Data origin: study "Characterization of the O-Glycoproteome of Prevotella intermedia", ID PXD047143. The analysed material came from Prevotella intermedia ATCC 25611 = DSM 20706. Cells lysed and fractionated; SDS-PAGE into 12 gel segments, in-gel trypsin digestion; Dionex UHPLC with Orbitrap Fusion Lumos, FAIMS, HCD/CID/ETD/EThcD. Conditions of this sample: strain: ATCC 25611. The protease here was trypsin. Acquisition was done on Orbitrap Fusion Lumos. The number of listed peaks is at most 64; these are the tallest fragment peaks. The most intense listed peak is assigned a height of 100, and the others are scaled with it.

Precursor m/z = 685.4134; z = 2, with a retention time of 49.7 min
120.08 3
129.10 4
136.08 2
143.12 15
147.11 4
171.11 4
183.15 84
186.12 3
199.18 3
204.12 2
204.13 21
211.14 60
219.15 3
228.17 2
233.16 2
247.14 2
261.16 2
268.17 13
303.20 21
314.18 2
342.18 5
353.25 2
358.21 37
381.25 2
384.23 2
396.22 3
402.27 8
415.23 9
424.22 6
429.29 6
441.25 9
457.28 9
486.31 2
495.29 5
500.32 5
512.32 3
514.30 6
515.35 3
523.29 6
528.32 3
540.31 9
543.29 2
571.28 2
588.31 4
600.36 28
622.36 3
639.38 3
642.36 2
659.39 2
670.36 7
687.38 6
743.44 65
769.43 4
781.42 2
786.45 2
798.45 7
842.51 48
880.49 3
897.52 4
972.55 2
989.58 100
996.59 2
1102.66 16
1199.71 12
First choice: GIPIFVGGNLVVGK
Conf.: 99%
Next best: none
Modifications: none
Monoisotopic mass: 1368.8129 Da
Precursor mass error: -0.5 ppm
Explained intensity: 84%
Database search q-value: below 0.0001
From protein: Glutamate mutase sigma subunit (glmS, A0A0H5B3J6)
Protein's organism: Prevotella intermedia
Measured neutral mass: 1368.812 Da
Peaks accounted for: {"120.08": "immonium F", "129.10": "y1-H2O", "143.12": "a2", "147.11": "y1", "171.11": "b2", "183.15": "int(IP-CO)", "186.12": "y2-H2O", "204.13": "y2", "211.14": "int(IP)", "219.15": "int(FV-CO)", "233.16": "int(IF-CO)", "247.14": "int(FV)", "261.16": "int(IF)", "268.17": "b3", "303.20": "y3", "342.18": "int(GGNL)", "353.25": "a4", "358.21": "int(PIF)", "381.25": "b4", "384.23": "int(GNLV)", "402.27": "y4", "457.28": "int(PIFV)", "495.29": "y10²⁺", "500.32": "a5", "514.30": "int(PIFVG)", "515.35": "y5", "528.32": "b5", "600.36": "y12²⁺", "743.44": "y8", "842.51": "y9", "972.55": "y10-NH3", "989.58": "y10", "1102.66": "y11", "1199.71": "y12"}